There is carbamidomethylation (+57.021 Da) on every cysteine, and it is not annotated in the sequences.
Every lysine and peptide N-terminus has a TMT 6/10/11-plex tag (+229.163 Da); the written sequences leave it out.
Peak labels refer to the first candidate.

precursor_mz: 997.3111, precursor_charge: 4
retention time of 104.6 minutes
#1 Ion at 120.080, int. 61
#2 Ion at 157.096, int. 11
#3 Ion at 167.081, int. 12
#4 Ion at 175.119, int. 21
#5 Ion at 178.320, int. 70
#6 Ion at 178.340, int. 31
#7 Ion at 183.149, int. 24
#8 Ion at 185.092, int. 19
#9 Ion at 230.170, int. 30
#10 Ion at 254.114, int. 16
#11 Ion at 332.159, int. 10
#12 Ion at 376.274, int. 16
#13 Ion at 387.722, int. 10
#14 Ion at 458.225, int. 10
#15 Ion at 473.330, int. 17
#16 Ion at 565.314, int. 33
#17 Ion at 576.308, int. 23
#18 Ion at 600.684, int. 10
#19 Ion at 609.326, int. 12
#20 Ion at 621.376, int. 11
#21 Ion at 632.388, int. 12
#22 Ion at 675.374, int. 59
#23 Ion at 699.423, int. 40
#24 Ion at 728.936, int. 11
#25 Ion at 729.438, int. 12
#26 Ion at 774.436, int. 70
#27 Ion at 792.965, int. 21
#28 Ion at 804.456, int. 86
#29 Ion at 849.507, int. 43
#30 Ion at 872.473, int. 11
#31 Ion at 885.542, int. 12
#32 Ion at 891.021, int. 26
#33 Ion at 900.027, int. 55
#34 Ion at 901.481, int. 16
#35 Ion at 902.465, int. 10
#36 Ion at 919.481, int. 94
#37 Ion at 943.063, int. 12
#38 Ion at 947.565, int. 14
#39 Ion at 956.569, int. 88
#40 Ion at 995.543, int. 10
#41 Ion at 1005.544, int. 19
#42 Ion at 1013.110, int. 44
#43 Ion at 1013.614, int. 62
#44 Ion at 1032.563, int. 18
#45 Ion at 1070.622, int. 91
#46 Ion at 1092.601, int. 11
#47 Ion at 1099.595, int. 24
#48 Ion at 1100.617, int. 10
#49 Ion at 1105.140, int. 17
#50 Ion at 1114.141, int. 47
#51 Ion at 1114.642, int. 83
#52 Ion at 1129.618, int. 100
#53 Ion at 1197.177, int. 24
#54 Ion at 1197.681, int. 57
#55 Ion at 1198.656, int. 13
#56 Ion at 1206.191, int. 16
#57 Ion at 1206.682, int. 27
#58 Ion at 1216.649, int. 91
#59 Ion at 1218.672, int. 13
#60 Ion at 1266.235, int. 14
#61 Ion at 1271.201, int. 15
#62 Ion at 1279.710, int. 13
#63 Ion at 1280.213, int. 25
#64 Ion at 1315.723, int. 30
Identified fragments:
* 1129.618 = y11
* 919.481 = y9
* 1070.622 = b15^2
* 1216.649 = y12
* 956.569 = b13^2
* 804.456 = y8
* 1114.642 = b16^2 iso1
* 774.436 = b5
* 1013.614 = b14^2 iso1
* 120.080 = Imm-F
* 675.374 = b4
* 1197.681 = b18-NH3^2
* 900.027 = b12^2
* 1114.141 = b16^2
* 1013.110 = b14^2
* 849.507 = b11^2
* 699.423 = y7-H2O
* 565.314 = y11^2
* 230.170 = whole tag
* 1315.723 = y13
* 1206.682 = b18^2 iso1
* 891.021 = b12-H2O^2
* 1280.213 = b19^2 iso1
* 1197.177 = b18-H2O^2
* 1099.595 = b8
* 576.308 = b3
* 792.965 = b10^2
* 175.119 = y1
* 185.092 = int(SP)
* 1032.563 = y10
* 1105.140 = b16-H2O^2
* 901.481 = y9-H2O
* 1206.191 = b18^2
* 1271.201 = b19-NH3^2
* 947.565 = b13-H2O^2
* 1198.656 = y12-H2O
* 1279.710 = b19^2
* 729.438 = b9^2 iso1
* 167.081 = int(SP-H2O)
* 157.096 = int(SP-CO)
* 728.936 = b9^2
* 332.159 = int(PSF)
* 902.465 = y9-NH3
Peptide call: SMQVVPLDKQITIIDSPSFIVSPLN[+0.9840]SSSALALR
Confidence: 0.98
Theoretical neutral mass: 3985.2215 Da
Mass error: -1.6 ppm
Matched intensity: 83%
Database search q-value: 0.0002

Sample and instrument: The biological source of the sample is Homo sapiens. The sample: material: cultured cells. Digestion was done with trypsin. The fragmentation method was HCD, and the measurements were made on Orbitrap Fusion Lumos.